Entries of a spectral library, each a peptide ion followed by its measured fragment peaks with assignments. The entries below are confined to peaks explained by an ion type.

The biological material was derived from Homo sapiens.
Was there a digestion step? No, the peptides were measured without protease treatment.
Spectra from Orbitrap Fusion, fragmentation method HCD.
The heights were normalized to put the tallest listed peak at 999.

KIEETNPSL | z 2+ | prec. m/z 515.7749
84.044	74	immonium E-H2O
84.081	389	immonium K-NH3
86.096	661	immonium L/I
87.055	78	immonium N
101.107	28	a1
102.055	41	immonium E
132.102	274	y1
157.097	163	internal-PS-CO
167.081	68	internal-PS-H2O
185.092	115	internal-PS
201.123	44	y2-H2O
216.098	59	internal-TN
219.134	89	y2
224.176	32	b2-H2O
231.097	25	internal-ET
241.082	27	internal-EE-H2O
242.186	36	b2
243.134	32	internal-IE
259.093	31	internal-EE
298.176	64	y3-H2O
316.187	539	y3
342.129	26	internal-EET-H2O
353.219	26	b3-H2O
358.182	23	b6^2
360.141	26	internal-EET
371.229	117	b3
406.711	112	b7^2
430.231	57	y4
441.221	136	b8-H2O^2
450.227	350	b8^2
474.183	25	internal-EETN
500.271	61	b4
506.770	451	parent-H2O^2
573.326	28	a5
583.308	100	b5-H2O
601.320	116	b5
660.319	42	y6
687.367	39	a6
697.350	78	b6-H2O
698.335	273	b6-NH3
715.361	999	b6
789.362	24	y7
881.436	101	b8-H2O
899.446	310	b8
Match probability: 99%

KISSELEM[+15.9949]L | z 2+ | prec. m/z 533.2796
84.045	181	immonium E-H2O
84.081	395	immonium K-NH3
86.097	999	immonium L/I
102.055	91	immonium E
132.103	220	y1
215.141	174	y2-CH4SO
242.188	33	b2
279.139	234	y2
286.104	49	internal-SSE-H2O
304.116	59	internal-SSE
329.221	40	b3
390.171	49	y3-H2O
394.216	28	b7^2
408.184	65	y3
417.201	28	internal-ISSE
467.735	248	b8^2
501.283	177	parent-CH4SO^2
521.268	38	y4
524.276	117	parent-H2O^2
545.298	106	b5
630.386	43	a6
658.383	158	b6
737.346	31	y6
759.428	28	a7
760.378	51	y7-CH4SO
769.414	37	b7-H2O
787.425	393	b7
824.374	41	y7
873.460	33	y8-CH4SO
934.462	196	b8
Match probability: 99%

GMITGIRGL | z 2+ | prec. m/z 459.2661
86.096	847	immonium L/I
104.053	14	immonium M
112.087	28	immonium R-NH3
132.102	42	y1
159.077	15	internal-TG
161.074	210	a2
171.113	28	y2-H2O
187.144	56	internal-IT-CO
189.069	217	b2
189.124	31	y2
215.139	63	internal-IT
254.150	18	internal-ITG-H2O
272.160	11	internal-ITG
302.154	114	b3
327.214	14	y3-H2O
328.198	66	y3-NH3
345.225	50	y3
356.230	17	y7-H2O^2
365.235	192	y7^2
375.208	11	a4
385.189	11	b4-H2O
403.202	103	b4
428.262	24	internal-TGIR
430.755	13	y8^2
450.260	87	parent-H2O^2
515.331	433	y5
598.368	29	y6-H2O
616.378	999	y6
711.452	24	y7-H2O
729.462	337	y7
786.427	14	b8
Match probability: 99%